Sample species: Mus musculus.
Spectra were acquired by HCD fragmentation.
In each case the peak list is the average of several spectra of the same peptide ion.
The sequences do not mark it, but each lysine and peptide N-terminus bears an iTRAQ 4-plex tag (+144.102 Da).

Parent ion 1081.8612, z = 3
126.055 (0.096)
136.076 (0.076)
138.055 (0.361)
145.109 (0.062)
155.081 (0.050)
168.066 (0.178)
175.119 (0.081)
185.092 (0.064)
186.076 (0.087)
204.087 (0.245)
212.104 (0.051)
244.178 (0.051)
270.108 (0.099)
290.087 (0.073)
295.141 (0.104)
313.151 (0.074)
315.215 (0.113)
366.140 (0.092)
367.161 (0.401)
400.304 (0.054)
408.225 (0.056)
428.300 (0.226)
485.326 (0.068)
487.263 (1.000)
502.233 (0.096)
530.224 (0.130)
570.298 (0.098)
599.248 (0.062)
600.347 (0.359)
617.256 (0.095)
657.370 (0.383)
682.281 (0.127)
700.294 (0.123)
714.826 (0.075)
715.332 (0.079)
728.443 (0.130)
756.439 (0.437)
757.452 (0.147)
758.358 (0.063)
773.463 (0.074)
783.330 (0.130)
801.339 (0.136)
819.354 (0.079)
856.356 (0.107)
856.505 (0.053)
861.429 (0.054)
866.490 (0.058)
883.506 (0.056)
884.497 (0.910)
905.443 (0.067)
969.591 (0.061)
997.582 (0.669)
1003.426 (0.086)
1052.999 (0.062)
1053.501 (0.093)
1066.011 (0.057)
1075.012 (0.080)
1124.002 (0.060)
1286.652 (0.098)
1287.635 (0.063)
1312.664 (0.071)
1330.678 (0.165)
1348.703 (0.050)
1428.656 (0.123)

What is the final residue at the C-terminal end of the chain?
Arginine, written R.

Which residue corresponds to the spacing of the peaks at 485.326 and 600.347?
Subtraction gives 115.021, which matches the residue mass of aspartate (D) (115.027).

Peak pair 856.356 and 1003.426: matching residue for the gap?
The match is phenylalanine (F): gap 147.070, residue mass 147.068.

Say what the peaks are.
175.119	y1
487.263	y5
856.356	y8
1003.426	y9
1428.656	y14
714.826	y14++
1124.002	y22++
244.178	b1
315.215	b2
428.300	b3
485.326	b4
600.347	b5
657.370	b6
756.439	b7
884.497	b8
997.582	b9
570.298	y6-H3PO4
905.443	y9-H3PO4
1330.678	y14-H3PO4
1075.012	y22-H3PO4++
866.490	b8-H2O
400.304	a3
728.443	a7
856.505	a8
969.591	a9
155.081	PG internal
212.104	PGG internal
270.108	PGD internal
313.151	TPGG internal
367.161	PPGD internal
530.224	PPGDY internal
617.256	PPGDYS internal
136.076	imm(Y)
145.109	whole tag
715.332	y14++ isotope
757.452	b7 isotope

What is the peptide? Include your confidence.
VALGDGVQLPPGDYSTTPGGTLFSTT[Phospho]PGGTR
Confidence: strong

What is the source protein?
Eukaryotic translation initiation factor 4E-binding protein 1 (Eif4ebp1, Q60876), residues 20 to 50.